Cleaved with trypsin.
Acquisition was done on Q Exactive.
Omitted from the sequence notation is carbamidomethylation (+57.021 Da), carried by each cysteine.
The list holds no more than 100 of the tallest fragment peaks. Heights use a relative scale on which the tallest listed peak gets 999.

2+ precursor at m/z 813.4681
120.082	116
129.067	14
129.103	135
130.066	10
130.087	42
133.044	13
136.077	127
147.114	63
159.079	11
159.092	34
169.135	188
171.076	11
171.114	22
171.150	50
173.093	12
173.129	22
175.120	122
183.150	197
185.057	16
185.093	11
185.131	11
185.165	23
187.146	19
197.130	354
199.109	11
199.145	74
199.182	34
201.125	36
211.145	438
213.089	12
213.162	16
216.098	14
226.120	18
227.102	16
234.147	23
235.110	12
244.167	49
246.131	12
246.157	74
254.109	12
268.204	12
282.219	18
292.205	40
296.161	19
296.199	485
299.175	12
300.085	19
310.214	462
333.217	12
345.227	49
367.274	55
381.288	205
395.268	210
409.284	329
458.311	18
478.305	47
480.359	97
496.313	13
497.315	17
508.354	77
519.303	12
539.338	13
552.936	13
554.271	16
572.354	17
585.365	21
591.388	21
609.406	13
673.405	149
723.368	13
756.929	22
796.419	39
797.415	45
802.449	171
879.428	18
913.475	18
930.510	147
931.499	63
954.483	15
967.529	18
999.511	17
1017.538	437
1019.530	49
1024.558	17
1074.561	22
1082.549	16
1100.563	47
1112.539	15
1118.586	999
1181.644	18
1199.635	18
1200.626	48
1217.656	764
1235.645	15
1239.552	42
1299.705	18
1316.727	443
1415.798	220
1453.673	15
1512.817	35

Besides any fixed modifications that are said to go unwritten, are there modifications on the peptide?
Nope.

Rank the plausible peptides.
LPVVVTSQETNLVAR
Estimated confidence: confident, 99%

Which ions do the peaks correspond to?
y1	175.120
y2	246.157
y3	345.227
y4	458.311
y5	572.354
y6	673.405
y7	802.449
y8	930.510
y9	1017.538
y10	1118.586
y11	1217.656
y12	1316.727
y13	1415.798
y14(2+)	756.929
b2	211.145
b3	310.214
b4	409.284
b5	508.354
b6	609.406
y8-NH3	913.475
y10-H2O	1100.563
y11-H2O	1199.635
y11-NH3	1200.626
y12-NH3	1299.705
b3-H2O	292.205
b6-H2O	591.388
a2	183.150
a3	282.219
a4	381.288
a5	480.359
int(PV-CO)	169.135
int(VA)	171.114
int(VV-CO)	171.150
int(VT-CO)	173.129
int(LV-CO)	185.165
int(PV)	197.130
int(VV)	199.145
int(VT)	201.125
int(LV)	213.162
int(SQ)	216.098
int(PVV)	296.199
int(PVVV)	395.268
int(PVVVT)	496.313

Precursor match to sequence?
The calculated m/z comes out at 813.4647, for an error of +4.2 ppm.

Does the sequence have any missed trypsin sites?
Zero missed sites.

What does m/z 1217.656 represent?
The signal at m/z 1217.656 corresponds to y11, namely the last 11 residues (VTSQETNLVAR), charge 1+.

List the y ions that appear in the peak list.
y1, y2, y3, y4, y5, y6, y7, y8, y9, y10, y11, y12, y13 and y14.